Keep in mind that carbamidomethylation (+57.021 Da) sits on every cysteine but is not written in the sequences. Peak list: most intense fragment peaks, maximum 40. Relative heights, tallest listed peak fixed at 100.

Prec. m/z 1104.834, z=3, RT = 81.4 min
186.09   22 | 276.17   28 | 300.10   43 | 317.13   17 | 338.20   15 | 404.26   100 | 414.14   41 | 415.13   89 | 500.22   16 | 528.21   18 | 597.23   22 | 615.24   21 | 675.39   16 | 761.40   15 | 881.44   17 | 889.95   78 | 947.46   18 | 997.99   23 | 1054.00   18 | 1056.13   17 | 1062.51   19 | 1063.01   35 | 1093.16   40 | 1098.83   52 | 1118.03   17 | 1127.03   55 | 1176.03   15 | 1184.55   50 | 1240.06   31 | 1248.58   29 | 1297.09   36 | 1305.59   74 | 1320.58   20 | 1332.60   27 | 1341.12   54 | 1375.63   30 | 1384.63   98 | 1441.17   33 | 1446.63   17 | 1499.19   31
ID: QGMDLSANQDEETDQETFQLEIDRDTRK, probability 0.99
Modified residues: none
Formula: C134H214N40O56S
Calculated monoisotopic mass: 3311.4848 Da
Bonds covered: 16 of 27
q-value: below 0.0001
Protein's organism: Mus musculus
Neutral mass: 3311.480 Da
Ion assignments:
186.09   22 b2 | 276.17   28 ? | 300.10   43 b3-NH3 | 317.13   17 b3 | 338.20   15 y5^2 | 404.26   100 y3 | 414.14   41 b4-H2O | 415.13   89 b4-NH3 | 500.22   16 ? | 528.21   18 b5-NH3 | 597.23   22 ? | 615.24   21 b6-NH3 | 675.39   16 y5 | 761.40   15 y12^2 | 881.44   17 y14-NH3^2 | 889.95   78 y14^2 | 947.46   18 y15^2 | 997.99   23 y16^2 | 1054.00   18 y17-NH3^2 | 1056.13   17 ? | 1062.51   19 y17^2 | 1063.01   35 y17^2+i | 1093.16   40 ? | 1098.83   52 precursor-H2O^3 | 1118.03   17 y18-H2O^2 | 1127.03   55 y18^2 | 1176.03   15 y19-NH3^2 | 1184.55   50 y19^2 | 1240.06   31 y20-NH3^2 | 1248.58   29 y20^2 | 1297.09   36 y21-NH3^2 | 1305.59   74 y21^2 | 1320.58   20 ? | 1332.60   27 y22-NH3^2 | 1341.12   54 y22^2 | 1375.63   30 y23-H2O^2 | 1384.63   98 y23^2 | 1441.17   33 y24^2 | 1446.63   17 ? | 1499.19   31 ?

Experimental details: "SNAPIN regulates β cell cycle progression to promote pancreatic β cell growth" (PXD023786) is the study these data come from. The sample was obtained from Mus musculus. Anti-Flag immunoprecipitation eluates from Min6 cells were reduced with DTT, alkylated with iodoacetamide, digested with trypsin on 10 kDa filters (FASP), desalted on StageTips, and analysed by shotgun LC-MS/MS on an Orbitrap Fusion Lumos. Sample conditions: strain: Min6; material: pancreatic beta cell line cells; treatment: anti-Flag pull-down; extract: Flag immunoprecipitation eluate. Peptides were generated by digestion with trypsin. Instrument used: Orbitrap Fusion Lumos. Fragmentation used: HCD.